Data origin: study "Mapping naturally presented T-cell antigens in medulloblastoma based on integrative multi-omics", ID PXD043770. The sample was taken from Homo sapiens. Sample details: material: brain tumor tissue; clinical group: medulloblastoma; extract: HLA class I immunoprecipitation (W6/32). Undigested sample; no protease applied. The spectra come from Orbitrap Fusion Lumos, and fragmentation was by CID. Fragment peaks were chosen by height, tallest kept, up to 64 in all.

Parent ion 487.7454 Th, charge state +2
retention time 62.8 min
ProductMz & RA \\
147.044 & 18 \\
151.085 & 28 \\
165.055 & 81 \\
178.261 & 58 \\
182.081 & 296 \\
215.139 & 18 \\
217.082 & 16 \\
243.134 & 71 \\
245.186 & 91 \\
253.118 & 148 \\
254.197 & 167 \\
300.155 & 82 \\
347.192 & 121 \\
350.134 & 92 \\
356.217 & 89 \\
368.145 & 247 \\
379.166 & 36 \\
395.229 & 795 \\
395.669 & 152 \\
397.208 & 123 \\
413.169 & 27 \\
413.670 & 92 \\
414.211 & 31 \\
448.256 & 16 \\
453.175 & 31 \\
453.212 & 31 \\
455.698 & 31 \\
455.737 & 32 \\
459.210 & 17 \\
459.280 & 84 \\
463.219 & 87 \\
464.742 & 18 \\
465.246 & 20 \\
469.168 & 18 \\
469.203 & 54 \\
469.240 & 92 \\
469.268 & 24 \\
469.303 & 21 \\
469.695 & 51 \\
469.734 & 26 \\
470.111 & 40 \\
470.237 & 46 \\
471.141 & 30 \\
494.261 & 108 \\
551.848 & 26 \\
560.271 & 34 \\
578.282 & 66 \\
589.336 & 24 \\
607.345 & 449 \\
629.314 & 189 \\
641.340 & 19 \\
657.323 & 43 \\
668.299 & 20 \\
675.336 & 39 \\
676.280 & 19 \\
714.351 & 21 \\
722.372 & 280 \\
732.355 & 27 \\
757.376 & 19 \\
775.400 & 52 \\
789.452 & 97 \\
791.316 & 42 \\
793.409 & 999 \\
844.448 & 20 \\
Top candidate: LEGPPLDAY, probability 0.99
Modifications: none | Calculated monoisotopic mass: 973.4757 Da | Bond coverage: 7 of 8 | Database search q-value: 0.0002 | Protein's organism: Homo sapiens | Order taken from the database: L1-E2
Fragment ions: 182.081 y1 | 215.139 a2 | 243.134 b2 | 253.118 y2 | 300.155 b3 | 350.134 y3-H2O | 368.145 y3 | 397.208 b4 | 463.219 y4-H2O | 494.261 b5 | 560.271 y5-H2O | 578.282 y5 | 589.336 b6-H2O | 607.345 b6 | 657.323 y6-H2O | 675.336 y6 | 714.351 y7-H2O | 722.372 b7 | 732.355 y7 | 775.400 b8-H2O | 793.409 b8